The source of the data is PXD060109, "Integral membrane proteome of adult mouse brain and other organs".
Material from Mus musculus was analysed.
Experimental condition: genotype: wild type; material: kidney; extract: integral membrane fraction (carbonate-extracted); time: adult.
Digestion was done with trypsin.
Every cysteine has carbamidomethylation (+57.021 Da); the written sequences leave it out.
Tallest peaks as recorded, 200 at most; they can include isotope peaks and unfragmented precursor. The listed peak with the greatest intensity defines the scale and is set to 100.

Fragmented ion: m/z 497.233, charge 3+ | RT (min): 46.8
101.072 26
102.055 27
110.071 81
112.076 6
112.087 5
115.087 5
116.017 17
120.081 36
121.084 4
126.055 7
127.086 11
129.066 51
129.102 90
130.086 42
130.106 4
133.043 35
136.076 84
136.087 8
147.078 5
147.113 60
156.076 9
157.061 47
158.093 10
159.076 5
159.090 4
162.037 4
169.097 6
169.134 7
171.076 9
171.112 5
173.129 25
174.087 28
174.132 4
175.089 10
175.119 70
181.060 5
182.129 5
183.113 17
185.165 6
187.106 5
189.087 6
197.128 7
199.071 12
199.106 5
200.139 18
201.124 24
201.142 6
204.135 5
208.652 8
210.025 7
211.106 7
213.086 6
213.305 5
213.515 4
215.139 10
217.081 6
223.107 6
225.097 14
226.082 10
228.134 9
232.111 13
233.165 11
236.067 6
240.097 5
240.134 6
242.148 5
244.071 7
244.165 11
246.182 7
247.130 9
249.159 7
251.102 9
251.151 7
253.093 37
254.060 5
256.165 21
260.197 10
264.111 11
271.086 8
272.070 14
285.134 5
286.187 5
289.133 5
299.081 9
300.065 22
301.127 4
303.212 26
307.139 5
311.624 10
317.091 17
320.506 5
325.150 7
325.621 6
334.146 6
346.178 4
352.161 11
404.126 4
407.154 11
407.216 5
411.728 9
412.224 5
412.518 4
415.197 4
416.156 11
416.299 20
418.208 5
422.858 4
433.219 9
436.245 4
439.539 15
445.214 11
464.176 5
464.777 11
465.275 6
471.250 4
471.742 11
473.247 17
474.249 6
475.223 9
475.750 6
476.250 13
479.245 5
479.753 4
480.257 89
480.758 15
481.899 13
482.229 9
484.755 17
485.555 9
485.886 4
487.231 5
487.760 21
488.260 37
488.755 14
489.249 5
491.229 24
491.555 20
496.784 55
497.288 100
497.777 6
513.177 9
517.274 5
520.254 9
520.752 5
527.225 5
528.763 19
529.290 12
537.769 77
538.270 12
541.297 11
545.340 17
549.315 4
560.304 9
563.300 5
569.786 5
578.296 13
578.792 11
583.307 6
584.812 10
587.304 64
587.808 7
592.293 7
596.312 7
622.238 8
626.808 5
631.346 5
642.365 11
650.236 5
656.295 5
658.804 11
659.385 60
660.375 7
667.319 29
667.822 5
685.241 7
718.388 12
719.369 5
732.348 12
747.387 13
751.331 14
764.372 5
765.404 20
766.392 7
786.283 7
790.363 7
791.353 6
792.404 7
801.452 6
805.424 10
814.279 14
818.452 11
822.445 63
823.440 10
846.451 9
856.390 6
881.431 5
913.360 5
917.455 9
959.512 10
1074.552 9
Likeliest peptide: [Formyl]-QCVDHYNEIKR
Confidence in the match: 0.90
Modifications: formylation on the N-terminus; Bond coverage: 10 of 10; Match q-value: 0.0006; From protein: NADH dehydrogenase [ubiquinone] 1 alpha subcomplex subunit 10, mitochondrial (Ndufa10, Q99LC3); Taxon: Mus musculus; Neutral mass: 1488.677 Da
Peak identities:
m/z 101.072: Q immonium
m/z 102.055: E immonium
m/z 110.071: H immonium
m/z 112.087: R-NH3 immonium
m/z 129.066: a1
m/z 133.043: C(cam) immonium
m/z 136.076: Y immonium
m/z 157.061: b1
m/z 158.093: y1-NH3
m/z 175.119: y1
m/z 200.139: y3-NH3(2+)
m/z 208.652: y3(2+)
m/z 225.097: int(DH-CO)
m/z 253.093: int(DH)
m/z 286.187: y2-NH3
m/z 299.081: b2-H2O
m/z 300.065: b2-NH3
m/z 301.127: int(HY)
m/z 303.212: y2
m/z 317.091: b2
m/z 325.621: b5-H2O(2+)
m/z 352.161: int(VDH)
m/z 407.154: b6-H2O(2+)
m/z 411.728: y6(2+)
m/z 416.156: b3
m/z 416.299: y3
m/z 445.214: y10(3+)
m/z 464.176: b7-H2O(2+)
m/z 471.250: y7-H2O(2+)
m/z 471.742: y7-NH3(2+)
m/z 480.257: y7(2+)
m/z 480.758: y7(2+)+i
m/z 491.229: parent-H2O(3+)
m/z 491.555: parent-NH3(3+)
m/z 513.177: b4-H2O
m/z 528.763: y8-H2O(2+)
m/z 537.769: y8(2+)
m/z 538.270: y8(2+)+i
m/z 545.340: y4
m/z 578.296: y9-H2O(2+)
m/z 578.792: y9-H2O(2+)+i
m/z 587.304: y9(2+)
m/z 587.808: y9(2+)+i
m/z 642.365: y5-NH3
m/z 650.236: b5-H2O
m/z 658.804: y10-NH3(2+)
m/z 659.385: y5
m/z 667.319: y10(2+)
m/z 667.822: y10(2+)+i
m/z 805.424: y6-NH3
m/z 814.279: b6-NH3
m/z 822.445: y6
m/z 959.512: y7